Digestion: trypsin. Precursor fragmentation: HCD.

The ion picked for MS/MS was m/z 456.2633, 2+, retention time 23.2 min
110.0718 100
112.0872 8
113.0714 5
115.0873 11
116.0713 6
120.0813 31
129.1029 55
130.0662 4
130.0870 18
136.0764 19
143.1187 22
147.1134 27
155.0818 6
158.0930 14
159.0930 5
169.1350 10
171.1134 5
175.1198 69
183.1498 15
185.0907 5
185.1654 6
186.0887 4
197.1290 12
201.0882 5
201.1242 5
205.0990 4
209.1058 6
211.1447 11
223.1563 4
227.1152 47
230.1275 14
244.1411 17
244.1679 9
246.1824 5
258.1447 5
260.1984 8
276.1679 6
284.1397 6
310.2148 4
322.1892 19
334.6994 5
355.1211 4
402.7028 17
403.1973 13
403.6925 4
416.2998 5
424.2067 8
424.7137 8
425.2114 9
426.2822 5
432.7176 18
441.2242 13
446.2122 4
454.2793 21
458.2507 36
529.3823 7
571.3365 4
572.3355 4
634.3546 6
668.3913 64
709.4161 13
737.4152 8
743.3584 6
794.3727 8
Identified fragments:
- 175.1198: y1+ +R
- 458.2507: y3+ +PW
- 571.3365: y4+ +L
- 668.3913: y5+ +P
- 334.6994: y5++
- 244.1411: b2+ +RS
- 454.2793: b4+ +PL
- 276.1679: b5++ +P
- 737.4152: b6+ +W
- 158.0930: y1-NH3+
- 441.2242: y3-NH3+
- 227.1152: b2-NH3+
- 426.2822: a4+
- 709.4161: a6+
- 112.0872: immonium R-NH3
- 159.0930: immonium W
Likeliest peptide: RSPLPWR, 95%
Formula: C42H66N14O9
Theoretical neutral mass: 910.5137 Da
Bond coverage: 5 of 6
Measured neutral mass: 910.512 Da
Order not fixed by the main ion series: R1-S2